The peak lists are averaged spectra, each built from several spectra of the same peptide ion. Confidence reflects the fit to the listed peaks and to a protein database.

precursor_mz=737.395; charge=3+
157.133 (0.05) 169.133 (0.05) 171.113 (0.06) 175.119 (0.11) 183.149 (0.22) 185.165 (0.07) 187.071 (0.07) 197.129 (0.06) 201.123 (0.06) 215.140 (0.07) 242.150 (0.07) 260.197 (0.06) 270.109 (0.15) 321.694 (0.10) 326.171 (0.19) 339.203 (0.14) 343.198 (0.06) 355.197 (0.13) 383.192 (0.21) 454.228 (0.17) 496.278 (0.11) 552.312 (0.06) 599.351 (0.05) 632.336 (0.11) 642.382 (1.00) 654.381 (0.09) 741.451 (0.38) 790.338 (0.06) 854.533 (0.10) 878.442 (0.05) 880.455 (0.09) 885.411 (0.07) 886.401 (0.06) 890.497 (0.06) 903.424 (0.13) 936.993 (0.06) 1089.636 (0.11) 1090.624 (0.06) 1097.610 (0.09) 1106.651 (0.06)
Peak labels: 169.133 = int VP-CO, 187.071 = b(2), 197.129 = int VP, 242.150 = int QL, 260.197 = y(2), 270.109 = int PGD, 321.694 = y(6)++, 326.171 = int PID, 383.192 = int PGDI, 454.228 = int PIDQ, 496.278 = int PGDII, 642.382 = y(6), 654.381 = y(12)++, 741.451 = y(7), 790.338 = b(7), 854.533 = y(8), 885.411 = b(8)-H2O, 886.401 = b(8)-NH3, 903.424 = b(8), 1097.610 = y(10)
Best hit: GENGW(kyn)LEIPIDQLVPGDIIK
Confidence: 0.90
Alternative assignments: none
PTMs: oxidation to kynurenine on W5 | Calculated mass: 2209.1630 Da | Matched intensity: 66% | Protein's organism: Escherichia coli

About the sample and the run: Taxon: Escherichia coli. Fragmentation was done with HCD.